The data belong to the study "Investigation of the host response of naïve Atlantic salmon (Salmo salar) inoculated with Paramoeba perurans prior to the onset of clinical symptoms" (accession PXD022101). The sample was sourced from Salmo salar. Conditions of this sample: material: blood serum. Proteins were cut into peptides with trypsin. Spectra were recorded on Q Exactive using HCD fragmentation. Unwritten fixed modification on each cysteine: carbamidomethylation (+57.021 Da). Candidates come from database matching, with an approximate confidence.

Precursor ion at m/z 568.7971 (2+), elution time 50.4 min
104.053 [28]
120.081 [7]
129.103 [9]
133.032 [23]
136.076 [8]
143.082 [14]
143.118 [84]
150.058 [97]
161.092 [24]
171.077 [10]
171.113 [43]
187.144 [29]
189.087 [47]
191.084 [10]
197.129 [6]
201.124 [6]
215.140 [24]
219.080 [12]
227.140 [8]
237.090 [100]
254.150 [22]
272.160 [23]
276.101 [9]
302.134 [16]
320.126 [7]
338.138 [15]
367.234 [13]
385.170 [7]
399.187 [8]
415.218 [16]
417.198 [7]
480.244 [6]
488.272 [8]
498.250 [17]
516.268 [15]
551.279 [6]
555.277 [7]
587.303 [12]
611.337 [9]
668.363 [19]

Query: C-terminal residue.
Methionine, symbol M.

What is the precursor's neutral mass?
1135.580 Da, which is the difference m/z − 1.00728 multiplied by 2.

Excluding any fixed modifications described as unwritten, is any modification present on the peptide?
The answer is no.

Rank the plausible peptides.
1) AVTISDVITSM, secure, 99%

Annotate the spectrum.
150.058 [y1], 237.090 [y2], 338.138 [y3], 171.113 [b2], 272.160 [b3], 587.303 [b6], 219.080 [y2-H2O], 320.126 [y3-H2O], 254.150 [b3-H2O], 367.234 [b4-H2O], 668.363 [b7-H2O], 143.118 [a2], 161.092 [internal TS-CO], 171.077 [internal TS-H2O], 187.144 [internal TI-CO], 189.087 [internal TS], 197.129 [internal TI-H2O], 201.124 [internal VT], 215.140 [internal TI], 302.134 [internal SDV], 415.218 [internal ISDV], 417.198 [internal TISD], 104.053 [imm. M]

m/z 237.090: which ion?
For m/z 237.090, the assignment is y2: the last 2 residues (SM), charge 1+.

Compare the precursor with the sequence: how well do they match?
Taking 568.7970 as the calculated m/z, the error equals +0.2 ppm.